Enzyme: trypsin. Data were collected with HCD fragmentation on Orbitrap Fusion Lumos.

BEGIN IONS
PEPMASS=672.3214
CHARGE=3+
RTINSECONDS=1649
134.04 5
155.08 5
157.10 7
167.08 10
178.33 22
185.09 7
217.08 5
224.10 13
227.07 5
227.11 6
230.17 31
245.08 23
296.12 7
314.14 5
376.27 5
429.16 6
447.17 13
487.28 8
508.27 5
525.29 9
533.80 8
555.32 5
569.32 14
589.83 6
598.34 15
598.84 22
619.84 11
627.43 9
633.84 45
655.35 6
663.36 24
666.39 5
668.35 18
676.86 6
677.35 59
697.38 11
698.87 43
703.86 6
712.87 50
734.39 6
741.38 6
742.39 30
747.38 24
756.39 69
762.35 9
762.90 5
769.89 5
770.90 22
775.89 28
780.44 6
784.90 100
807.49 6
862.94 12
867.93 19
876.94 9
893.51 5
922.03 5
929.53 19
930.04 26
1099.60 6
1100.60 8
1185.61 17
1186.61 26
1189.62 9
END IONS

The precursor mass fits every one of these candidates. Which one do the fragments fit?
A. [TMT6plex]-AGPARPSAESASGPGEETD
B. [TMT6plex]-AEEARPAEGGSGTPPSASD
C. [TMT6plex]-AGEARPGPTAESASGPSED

Result: C, [TMT6plex]-AGEARPGPTAESASGPSED.

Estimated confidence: almost certain
Fragment matches:
* 134.04 = y1
* 155.08 = internal PG
* 157.10 = internal PS-CO
* 167.08 = internal PS-H2O
* 185.09 = internal PS
* 217.08 = internal ES
* 230.17 = tag ion
* 245.08 = y2-H2O
* 296.12 = internal PSE-H2O
* 314.14 = internal PSE
* 429.16 = y4-H2O
* 447.17 = y4
* 487.28 = b3
* 533.80 = b9 2+
* 569.32 = b10 2+
* 633.84 = b11 2+
* 668.35 = b12-H2O 2+
* 677.35 = b12 2+
* 697.38 = b5-NH3
* 703.86 = b13-H2O 2+
* 712.87 = b13 2+
* 747.38 = b14-H2O 2+
* 756.39 = b14 2+
* 775.89 = b15-H2O 2+
* 784.90 = b15 2+
* 867.93 = b17-H2O 2+
* 876.94 = b17 2+